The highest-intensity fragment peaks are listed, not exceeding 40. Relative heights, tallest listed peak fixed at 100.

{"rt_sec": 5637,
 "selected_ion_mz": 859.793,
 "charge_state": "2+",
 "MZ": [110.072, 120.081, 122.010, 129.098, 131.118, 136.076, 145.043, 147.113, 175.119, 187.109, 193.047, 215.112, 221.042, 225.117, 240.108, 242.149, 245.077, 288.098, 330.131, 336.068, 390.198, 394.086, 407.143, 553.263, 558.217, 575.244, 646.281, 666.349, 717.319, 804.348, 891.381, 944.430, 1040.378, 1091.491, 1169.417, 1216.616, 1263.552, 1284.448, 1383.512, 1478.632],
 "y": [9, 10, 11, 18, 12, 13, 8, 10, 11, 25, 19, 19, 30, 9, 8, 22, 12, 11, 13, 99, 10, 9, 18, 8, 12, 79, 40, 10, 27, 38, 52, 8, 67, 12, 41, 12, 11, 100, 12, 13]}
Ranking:
#1 C[+45.9877]ADVDEC[+45.9877]SSAAPC[+45.9877]GPR (0.99)
Elemental formula: C63H103N19O25S6
Share of listed intensity explained: 70%
Cleavages seen: 11 of 15
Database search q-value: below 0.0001
Order taken from the database: C1-A2, P12-P15
Ions assigned: 122.01 is a1, 175.12 is y1, 193.05 is a2, 221.04 is b2, 245.08 is int DE, 330.13 is int DVD, 336.07 is b3, 558.22 is y5-NH3, 575.24 is y5, 646.28 is y6, 717.32 is y7, 804.35 is y8, 891.38 is y9, 1040.38 is y10, 1169.42 is y11, 1284.45 is y12, 1383.51 is y13
Looks chimeric with: IQNTGDFYDLYGGEK/2 at m/z 860.40, with 147.11 is y1, 242.15 is b2, 390.20 is y4, 553.26 is y5, 666.35 is y6, 944.43 is y8, 1263.55 is y11

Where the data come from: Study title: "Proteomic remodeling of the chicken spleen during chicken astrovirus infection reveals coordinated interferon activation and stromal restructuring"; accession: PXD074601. Organism(s): Gallus gallus. Sample conditions: strain: specific-pathogen-free White Leghorn; material: spleen; time: 4 days post-infection. The peptides result from digestion with trypsin. Run on Q Exactive.